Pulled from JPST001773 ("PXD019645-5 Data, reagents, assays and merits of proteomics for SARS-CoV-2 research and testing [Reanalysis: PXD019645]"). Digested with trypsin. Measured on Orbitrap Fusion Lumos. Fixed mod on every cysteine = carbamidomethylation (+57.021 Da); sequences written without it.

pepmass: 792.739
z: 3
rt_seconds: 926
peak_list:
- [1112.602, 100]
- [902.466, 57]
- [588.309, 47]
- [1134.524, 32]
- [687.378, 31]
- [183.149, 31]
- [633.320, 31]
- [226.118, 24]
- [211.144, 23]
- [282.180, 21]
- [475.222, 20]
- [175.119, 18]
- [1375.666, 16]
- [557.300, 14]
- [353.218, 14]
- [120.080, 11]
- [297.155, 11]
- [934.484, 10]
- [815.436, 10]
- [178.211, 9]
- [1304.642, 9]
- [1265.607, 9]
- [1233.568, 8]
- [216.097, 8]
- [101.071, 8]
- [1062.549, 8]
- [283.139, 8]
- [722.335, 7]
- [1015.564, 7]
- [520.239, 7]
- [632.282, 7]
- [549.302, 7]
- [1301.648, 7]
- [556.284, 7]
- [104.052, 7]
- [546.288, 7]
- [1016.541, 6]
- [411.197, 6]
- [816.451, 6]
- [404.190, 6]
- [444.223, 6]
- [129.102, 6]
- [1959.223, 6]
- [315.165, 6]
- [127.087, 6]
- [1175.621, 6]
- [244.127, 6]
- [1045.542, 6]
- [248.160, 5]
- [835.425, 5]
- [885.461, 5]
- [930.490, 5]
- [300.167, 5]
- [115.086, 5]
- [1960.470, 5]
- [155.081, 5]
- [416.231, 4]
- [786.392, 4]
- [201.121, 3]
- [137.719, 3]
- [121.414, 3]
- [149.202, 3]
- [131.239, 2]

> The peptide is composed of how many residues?
It contains 21 residues.

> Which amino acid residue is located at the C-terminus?
R (arginine).

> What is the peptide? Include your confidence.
{"DKEFIPQAFGMPLSQVIANDR": "secure"}

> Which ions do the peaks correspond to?
immonium Q at 101.071 | immonium M at 104.052 | immonium F at 120.080 | y1 at 175.119 | int. IP-CO at 183.149 | int. LS at 201.121 | int. IP at 211.144 | int. SQ at 216.097 | b2-H2O at 226.118 | b2 at 244.127 | int. PQA at 297.155 | int. SQV at 315.165 | y3 at 404.190 | int. PQAF at 444.223 | y4 at 475.222 | b4 at 520.239 | y5 at 588.309 | int. PQAFGM at 632.282 | b5 at 633.320 | y6 at 687.378 | y7 at 815.436 | y8 at 902.466 | y10 at 1112.602

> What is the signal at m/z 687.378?
The identity of the m/z 687.378 peak is y6: the last 6 residues (VIANDR), charge 1+.

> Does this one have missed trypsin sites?
1, after K2.

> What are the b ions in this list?
b2, b4 and b5.